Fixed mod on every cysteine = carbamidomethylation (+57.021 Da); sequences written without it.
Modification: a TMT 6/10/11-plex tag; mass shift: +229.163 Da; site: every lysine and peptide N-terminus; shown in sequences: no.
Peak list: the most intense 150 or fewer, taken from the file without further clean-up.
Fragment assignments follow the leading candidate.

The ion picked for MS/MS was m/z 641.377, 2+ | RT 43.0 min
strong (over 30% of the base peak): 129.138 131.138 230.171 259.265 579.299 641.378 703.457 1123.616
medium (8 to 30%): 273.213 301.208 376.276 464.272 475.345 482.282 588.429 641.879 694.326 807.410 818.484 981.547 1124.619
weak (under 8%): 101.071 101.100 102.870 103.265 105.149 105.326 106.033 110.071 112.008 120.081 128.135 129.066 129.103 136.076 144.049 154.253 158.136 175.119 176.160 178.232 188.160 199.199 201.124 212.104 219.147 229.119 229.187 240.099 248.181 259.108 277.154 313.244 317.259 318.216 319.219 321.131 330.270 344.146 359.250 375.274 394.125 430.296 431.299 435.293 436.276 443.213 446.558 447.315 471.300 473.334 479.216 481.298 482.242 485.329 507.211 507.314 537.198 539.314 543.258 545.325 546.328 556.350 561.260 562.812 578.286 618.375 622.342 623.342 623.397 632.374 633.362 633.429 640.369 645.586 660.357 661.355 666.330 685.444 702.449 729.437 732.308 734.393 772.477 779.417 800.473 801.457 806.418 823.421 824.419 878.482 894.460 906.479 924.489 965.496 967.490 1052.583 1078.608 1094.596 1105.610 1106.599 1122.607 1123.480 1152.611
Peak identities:
- y(1), 376.276
- y(2), 475.345
- y(3), 588.429
- y(4), 703.457
- y(5), 818.484
- y(6), 981.547
- b(1), 301.208
- b(2), 464.272
- b(3), 579.299
- b(4), 694.326
- b(5), 807.410
- b(6), 906.479
- y(1)-NH3, 359.250
- y(4)-H2O, 685.444
- y(5)-H2O, 800.473
- y(5)-NH3, 801.457
- a(1), 273.213
- a(2), 436.276
- a(4), 666.330
- a(5), 779.417
- a(6), 878.482
- parent-H2O++, 632.374
- parent++, 641.378
- internal-DI-CO, 201.124
- internal-DI, 229.119
- internal-N[Deamidated]DI, 344.146
- internal-YN[Deamidated]D, 394.125
- internal-N[Deamidated]DIV, 443.213
- internal-YN[Deamidated]DI, 507.211
- Imm-Y, 136.076
- whole tag, 230.171
- tag reporter, 128.135
- tag reporter, 129.138
- tag reporter, 131.138
- parent++ isotope, 641.879
Best match: AYN[Deamidated]DIVK
Estimated confidence: confident, 99%
Chemical formula: C53[13C]8H98N10[15N]2O17 | Calculated mass: 1280.7382 Da | Explained intensity: 63% | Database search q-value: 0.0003 | Order not fixed by the main ion series: none

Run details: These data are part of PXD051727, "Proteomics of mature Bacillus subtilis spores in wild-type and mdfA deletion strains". The biological material was derived from Bacillus subtilis PY79. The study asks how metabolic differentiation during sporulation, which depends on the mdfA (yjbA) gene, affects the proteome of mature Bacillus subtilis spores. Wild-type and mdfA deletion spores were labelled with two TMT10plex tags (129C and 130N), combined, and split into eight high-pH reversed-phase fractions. Experimental condition: strain: PY79; material: mature spores; extract: high pH reversed-phase peptide fraction; fraction: 2. The proteins underwent trypsin digestion. The experiment used Orbitrap Fusion as its mass spectrometer.